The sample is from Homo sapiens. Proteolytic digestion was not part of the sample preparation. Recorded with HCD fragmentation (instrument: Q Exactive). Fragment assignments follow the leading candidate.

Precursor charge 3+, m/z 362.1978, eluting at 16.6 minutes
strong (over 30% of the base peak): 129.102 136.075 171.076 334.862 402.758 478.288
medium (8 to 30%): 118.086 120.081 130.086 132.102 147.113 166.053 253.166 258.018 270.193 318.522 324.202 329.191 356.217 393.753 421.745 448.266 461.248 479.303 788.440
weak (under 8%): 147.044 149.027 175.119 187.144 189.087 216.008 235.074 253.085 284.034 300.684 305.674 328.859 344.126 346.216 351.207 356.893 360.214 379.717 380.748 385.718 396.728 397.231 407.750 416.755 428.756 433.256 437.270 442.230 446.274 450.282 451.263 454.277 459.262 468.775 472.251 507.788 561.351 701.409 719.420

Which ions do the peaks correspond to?
166.053 y1 +M(ox), 253.085 y2 +S, 270.193 b2 +LR, 433.256 b3 +Y, 561.351 b4 +K, 719.420 b6 +GT, 360.214 b6 2+, 416.755 b7 2+ +L, 189.087 y2-CH4SO, 235.074 y2-H2O, 253.166 b2-NH3, 300.684 b5-H2O 2+, 701.409 b6-H2O, 351.207 b6-H2O 2+, 407.750 b7-H2O 2+, 451.263 b8-H2O 2+, 448.266 internal RYK, 136.075 Imm-Y

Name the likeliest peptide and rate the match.
LRYKGTLSM(ox), probability 0.99